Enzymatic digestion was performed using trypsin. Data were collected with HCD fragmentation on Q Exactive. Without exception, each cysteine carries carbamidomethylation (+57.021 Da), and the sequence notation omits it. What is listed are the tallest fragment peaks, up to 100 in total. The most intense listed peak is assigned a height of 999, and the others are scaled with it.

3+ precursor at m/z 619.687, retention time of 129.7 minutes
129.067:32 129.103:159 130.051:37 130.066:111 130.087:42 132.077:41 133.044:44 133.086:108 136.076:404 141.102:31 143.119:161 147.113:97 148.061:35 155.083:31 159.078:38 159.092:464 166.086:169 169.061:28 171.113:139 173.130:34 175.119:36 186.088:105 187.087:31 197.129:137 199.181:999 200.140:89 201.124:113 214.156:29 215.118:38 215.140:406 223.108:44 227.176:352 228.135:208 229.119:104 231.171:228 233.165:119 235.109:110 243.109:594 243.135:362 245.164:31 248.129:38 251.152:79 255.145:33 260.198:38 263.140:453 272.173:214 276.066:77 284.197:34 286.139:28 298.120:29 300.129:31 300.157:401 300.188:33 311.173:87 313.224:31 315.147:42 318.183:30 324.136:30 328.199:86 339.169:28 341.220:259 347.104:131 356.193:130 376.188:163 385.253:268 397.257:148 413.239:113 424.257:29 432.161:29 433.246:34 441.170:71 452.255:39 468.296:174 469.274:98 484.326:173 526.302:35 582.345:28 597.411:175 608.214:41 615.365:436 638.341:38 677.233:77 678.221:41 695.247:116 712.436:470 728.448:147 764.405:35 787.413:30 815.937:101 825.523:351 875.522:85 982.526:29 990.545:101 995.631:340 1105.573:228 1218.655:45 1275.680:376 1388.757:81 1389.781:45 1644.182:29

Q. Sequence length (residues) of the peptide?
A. Number of residues: 17.

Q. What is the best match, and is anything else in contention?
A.
1. LLGGQIGLDDFIFAHIK 99%

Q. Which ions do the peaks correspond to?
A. y1-H2O+ = 129.10, y1-NH3+ = 130.09, y1+ = 147.11, a2+ = 199.18, b2+ = 227.18, int(LGG) = 228.14, int(GGQ) = 243.11, y2+ = 260.20, b3+ = 284.20, int(GLD) = 286.14, a4+ = 313.22, b4+ = 341.22, int(LGGQ) = 356.19, int(DFI) = 376.19, y3+ = 397.26, b5-NH3+ = 452.26, y4+ = 468.30, b5+ = 469.27, y5+ = 615.37, y11++ = 638.34, y6+ = 728.45, y15++ = 815.94, y7+ = 875.52, b10+ = 982.53, y8+ = 990.55, y9+ = 1105.57, y10+ = 1218.66, y11+ = 1275.68, y12+ = 1388.76
Apparently also in the isolation window: LEGLIDLVIPR (2+), giving y1+ = 175.12, b2+ = 243.14, y2+ = 272.17, b3+ = 300.16, b4+ = 413.24, y4+ = 484.33, y5+ = 597.41, y6+ = 712.44, y7+ = 825.52, y9+ = 995.63